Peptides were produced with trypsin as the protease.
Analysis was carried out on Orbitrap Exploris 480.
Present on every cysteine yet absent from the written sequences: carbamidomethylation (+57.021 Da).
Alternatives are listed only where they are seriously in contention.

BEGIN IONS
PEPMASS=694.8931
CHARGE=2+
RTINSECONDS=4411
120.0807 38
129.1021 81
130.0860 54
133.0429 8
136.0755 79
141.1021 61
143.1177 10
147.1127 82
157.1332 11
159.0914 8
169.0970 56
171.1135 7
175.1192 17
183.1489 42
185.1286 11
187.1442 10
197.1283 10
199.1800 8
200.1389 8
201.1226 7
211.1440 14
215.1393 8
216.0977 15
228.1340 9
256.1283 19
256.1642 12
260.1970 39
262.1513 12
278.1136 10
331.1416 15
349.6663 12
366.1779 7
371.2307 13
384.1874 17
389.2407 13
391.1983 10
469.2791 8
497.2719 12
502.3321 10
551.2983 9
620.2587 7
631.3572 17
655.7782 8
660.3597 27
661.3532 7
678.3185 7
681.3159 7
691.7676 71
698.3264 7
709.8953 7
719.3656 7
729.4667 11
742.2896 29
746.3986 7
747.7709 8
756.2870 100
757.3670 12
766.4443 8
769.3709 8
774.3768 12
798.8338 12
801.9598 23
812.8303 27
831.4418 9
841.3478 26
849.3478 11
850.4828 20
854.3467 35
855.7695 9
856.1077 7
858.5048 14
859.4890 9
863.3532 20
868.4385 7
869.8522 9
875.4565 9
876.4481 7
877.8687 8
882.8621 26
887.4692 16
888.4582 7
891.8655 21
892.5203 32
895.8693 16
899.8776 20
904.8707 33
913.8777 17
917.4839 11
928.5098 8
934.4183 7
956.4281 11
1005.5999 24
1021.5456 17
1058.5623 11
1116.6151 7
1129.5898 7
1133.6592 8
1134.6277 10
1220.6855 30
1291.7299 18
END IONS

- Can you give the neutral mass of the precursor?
  In daltons, 1387.772, from (m/z − 1.00728) × 2.

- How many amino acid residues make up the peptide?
  12 residues in total.

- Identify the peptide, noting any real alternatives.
  PASQLYNIIEIK, 0.99

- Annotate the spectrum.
  129.1021: y1-H2O
130.0860: y1-NH3
136.0755: immonium Y
141.1021: a2
147.1127: y1
169.0970: b2
228.1340: a3
256.1283: b3
260.1970: y2
366.1779: b4-H2O
371.2307: y3-H2O
384.1874: b4
389.2407: y3
391.1983: int LYN
469.2791: a5
497.2719: b5
774.3768: b7
887.4692: b8
892.5203: y7
1005.5999: y8
1129.5898: b10
1133.6592: y9
1220.6855: y10
1291.7299: y11

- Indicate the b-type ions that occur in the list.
  b2, b3, b4, b5, b7, b8 and b10.

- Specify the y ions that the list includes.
  y1, y2, y3, y7, y8, y9, y10 and y11.

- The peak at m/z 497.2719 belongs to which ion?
  At m/z 497.2719 the ion is b5, which denotes the first 5 residues (PASQL), charge 1+.

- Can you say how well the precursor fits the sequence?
  The deviation from the calculated m/z of 694.8928 is +0.4 ppm.